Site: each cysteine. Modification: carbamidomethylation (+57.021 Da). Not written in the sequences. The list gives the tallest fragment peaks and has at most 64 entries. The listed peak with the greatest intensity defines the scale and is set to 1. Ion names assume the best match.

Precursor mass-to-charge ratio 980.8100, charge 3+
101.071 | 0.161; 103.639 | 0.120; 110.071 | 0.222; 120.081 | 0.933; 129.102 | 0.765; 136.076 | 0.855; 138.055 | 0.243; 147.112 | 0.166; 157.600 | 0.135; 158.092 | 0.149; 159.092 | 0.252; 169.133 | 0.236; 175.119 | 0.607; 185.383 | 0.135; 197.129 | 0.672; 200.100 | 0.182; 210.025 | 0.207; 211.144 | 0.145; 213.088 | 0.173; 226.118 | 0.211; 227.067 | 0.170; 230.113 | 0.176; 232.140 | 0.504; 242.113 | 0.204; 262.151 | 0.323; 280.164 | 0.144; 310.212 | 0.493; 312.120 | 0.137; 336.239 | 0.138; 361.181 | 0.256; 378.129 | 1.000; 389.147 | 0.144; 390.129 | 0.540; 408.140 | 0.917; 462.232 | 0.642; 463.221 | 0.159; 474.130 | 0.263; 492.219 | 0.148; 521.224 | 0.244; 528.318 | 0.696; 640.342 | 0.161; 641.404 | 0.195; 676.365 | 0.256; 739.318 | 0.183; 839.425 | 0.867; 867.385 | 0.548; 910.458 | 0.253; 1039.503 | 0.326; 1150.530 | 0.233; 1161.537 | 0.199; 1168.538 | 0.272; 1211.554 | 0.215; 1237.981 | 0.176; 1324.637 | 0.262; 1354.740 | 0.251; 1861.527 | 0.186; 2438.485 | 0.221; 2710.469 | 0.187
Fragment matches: Imm-Q = 101.071; Imm-F = 120.081; Imm-Y = 136.076; y1-NH3 = 158.092; a2 = 169.133; y1 = 175.119; b2 = 197.129; y2 = 232.140; b3 = 310.212; y3 = 361.181; y4 = 462.232; b5 = 528.318; b6 = 641.404; y6 = 676.365; y7 = 839.425; y8 = 910.458; y9 = 1039.503; y10-H2O = 1150.530; y10 = 1168.538
Sequence: PVIFALSNPTAQAECTAEEAYTLTEGR via the M+1 peak
How sure: probable, 90%
Not ruled out: none
Calculated monoisotopic mass: 2938.4019 Da
Explained intensity: 46%
Organism: Homo sapiens
Precursor neutral mass: 2939.408 Da (M+1 peak)
Residues whose order the peaks leave open: P1-V2, F4-A5, S7-A17, T22-L23

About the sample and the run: In terms of species, the sample is from Homo sapiens. The sample: material: ejaculated spermatozoa. Digested with trypsin. These are HCD spectra.